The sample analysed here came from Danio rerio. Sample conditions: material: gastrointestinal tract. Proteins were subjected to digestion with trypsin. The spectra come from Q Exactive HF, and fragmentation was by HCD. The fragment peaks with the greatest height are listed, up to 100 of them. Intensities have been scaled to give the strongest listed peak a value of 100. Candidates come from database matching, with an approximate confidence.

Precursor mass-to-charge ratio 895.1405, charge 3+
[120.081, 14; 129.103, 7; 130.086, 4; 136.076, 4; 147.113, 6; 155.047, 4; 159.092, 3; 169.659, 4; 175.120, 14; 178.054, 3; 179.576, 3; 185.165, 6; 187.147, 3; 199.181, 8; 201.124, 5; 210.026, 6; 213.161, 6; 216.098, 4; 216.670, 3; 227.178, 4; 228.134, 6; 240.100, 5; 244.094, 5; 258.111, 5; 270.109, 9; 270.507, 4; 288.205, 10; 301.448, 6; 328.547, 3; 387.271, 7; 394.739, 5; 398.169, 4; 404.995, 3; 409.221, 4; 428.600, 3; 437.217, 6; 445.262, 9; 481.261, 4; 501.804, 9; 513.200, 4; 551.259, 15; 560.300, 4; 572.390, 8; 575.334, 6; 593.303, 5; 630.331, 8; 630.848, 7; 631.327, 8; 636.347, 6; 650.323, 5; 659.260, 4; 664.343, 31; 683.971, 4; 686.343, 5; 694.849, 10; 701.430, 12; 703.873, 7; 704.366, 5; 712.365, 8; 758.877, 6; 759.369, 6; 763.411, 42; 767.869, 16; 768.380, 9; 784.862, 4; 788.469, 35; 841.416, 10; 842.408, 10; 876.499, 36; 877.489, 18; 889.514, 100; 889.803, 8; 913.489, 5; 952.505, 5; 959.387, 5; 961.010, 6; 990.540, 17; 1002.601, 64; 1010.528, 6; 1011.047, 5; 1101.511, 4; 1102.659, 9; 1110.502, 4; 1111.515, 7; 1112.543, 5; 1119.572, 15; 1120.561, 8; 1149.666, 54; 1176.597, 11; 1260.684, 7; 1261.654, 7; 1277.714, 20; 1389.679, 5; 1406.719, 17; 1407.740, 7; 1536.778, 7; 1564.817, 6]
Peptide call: LGEHNIVINEGTEQFITSEK[Carbamidomethyl]VIR (moderate, 70%)
Neutral mass: 2682.400 Da
Ion assignments: 120.081 = immonium F; 175.120 = y1; 185.165 = int IV-CO; 213.161 = int IV; 216.098 = int NE-CO; 228.134 = int NI; 240.100 = int EQ-H2O; 244.094 = int NE; 258.111 = int EQ; 288.205 = y2; 387.271 = y3; 394.739 = y6²⁺; 409.221 = a4; 437.217 = b4; 445.262 = y7²⁺; 501.804 = y8²⁺; 551.259 = b5; 560.300 = b10²⁺; 572.390 = y4; 575.334 = y9²⁺; 630.331 = b12-H2O²⁺; 630.848 = y10-NH3²⁺; 636.347 = a6; 664.343 = b6; 694.849 = b13-H2O²⁺; 701.430 = y5; 703.873 = y11²⁺; 758.877 = b14-H2O²⁺; 759.369 = b14-NH3²⁺; 763.411 = b7; 767.869 = b14²⁺; 788.469 = y6; 841.416 = b15²⁺; 876.499 = b8; 889.514 = y7; 952.505 = y16-NH3²⁺; 961.010 = y16²⁺; 990.540 = b9; 1002.601 = y8; 1010.528 = y17²⁺; 1119.572 = b10; 1149.666 = y9; 1176.597 = b11; 1260.684 = y10-NH3; 1277.714 = y10; 1389.679 = b13-NH3; 1406.719 = b13; 1564.817 = y13